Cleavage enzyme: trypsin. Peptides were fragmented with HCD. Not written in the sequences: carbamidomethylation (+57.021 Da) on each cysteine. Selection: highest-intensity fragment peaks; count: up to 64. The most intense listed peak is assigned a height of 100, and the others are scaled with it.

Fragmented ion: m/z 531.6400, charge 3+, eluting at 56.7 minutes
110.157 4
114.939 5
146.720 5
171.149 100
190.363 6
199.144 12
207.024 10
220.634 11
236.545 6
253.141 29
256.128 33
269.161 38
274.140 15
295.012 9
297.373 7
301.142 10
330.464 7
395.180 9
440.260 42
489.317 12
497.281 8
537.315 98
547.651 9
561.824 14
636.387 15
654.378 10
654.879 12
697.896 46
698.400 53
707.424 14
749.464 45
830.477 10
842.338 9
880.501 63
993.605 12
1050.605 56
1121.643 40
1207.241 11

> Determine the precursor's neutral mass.
Result 1591.898 Da; calc: (m/z − 1.00728) × 3.

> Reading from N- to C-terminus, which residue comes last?
Lysine, i.e. K.

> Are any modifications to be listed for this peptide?
Nope.

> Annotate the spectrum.
171.15 [a2]; 199.14 [b2]; 256.13 [VSS-H2O internal]; 274.14 [VSS internal]; 489.32 [y4]; 636.39 [y5]; 654.38 [y12 2+]; 654.88 [y12 2+ 13C]; 697.90 [y13 2+]; 698.40 [y13 2+ 13C]; 749.46 [y6]; 880.50 [y7]; 993.61 [y8]; 1050.61 [y9]; 1121.64 [y10]

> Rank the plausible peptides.
1. VVSSVAGLMLFVSRK (90%)

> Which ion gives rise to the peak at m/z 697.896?
m/z 697.896 is identified as y13 2+, representing the last 13 residues (SSVAGLMLFVSRK), charge 2+.

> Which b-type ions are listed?
b2.

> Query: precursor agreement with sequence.
The theoretical m/z is 531.6446, which gives an error of -8.7 ppm.